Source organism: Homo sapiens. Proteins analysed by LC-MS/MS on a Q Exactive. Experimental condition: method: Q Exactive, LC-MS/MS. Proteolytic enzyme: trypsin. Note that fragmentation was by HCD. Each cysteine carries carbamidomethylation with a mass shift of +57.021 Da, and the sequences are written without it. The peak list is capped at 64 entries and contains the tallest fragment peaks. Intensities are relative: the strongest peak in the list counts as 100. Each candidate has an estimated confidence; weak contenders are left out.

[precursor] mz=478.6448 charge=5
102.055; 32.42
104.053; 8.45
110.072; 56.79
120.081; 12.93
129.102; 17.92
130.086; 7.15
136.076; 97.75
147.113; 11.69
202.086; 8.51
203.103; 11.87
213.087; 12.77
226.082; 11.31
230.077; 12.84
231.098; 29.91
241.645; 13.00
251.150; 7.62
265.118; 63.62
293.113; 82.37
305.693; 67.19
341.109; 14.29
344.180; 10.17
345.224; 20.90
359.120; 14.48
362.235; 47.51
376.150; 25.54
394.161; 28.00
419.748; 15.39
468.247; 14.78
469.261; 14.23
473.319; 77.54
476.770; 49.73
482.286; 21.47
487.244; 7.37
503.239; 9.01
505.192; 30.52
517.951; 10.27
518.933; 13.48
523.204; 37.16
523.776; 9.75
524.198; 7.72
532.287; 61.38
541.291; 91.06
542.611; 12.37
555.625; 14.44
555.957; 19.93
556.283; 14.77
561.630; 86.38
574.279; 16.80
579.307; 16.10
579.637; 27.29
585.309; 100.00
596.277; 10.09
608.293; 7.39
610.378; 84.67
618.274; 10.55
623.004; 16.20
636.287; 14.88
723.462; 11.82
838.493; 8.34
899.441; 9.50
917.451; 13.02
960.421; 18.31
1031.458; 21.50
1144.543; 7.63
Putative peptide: YETELAMRQSVENDIHGLRK
Reliability: 0.99
Also possible: -
Formula: C101H165N31O34S
Precursor error: +0.8 ppm
From protein: Keratin, type I cytoskeletal 18 (KRT18, P05783)
Residues: 168-187
Protein's organism: Homo sapiens
Precursor neutral mass: 2388.188 Da
Interpreted peaks: y15^3 (585.31), Imm-Y (136.08), y9^2 (541.29), y14^3 (561.63), y5 (610.38), b2 (293.11), y4 (473.32), y5^2 (305.69), a2 (265.12), y9-18^2 (532.29), Imm-H (110.07), y8^2 (476.77), y6^2 (362.24), b4 (523.20), Imm-E (102.06), b4-18 (505.19), internal-ET (231.10), b3 (394.16), b3-18 (376.15), y1-18 (129.10), y16^3 (623.00), y7^2 (419.75), b5 (636.29), internal-END (359.12), internal-END-18 (341.11), internal-ND (230.08), internal-ET-18 (213.09), internal-ET-28 (203.10), y6 (723.46), y1 (147.11), b5-18 (618.27), y13^3 (517.95), internal-TEL (344.18), b10-18^2 (596.28), internal-MRQS (503.24), Imm-M (104.05), y7 (838.49), internal-IH (251.15), a5 (608.29), internal-AMRQ (487.24), y1-17 (130.09)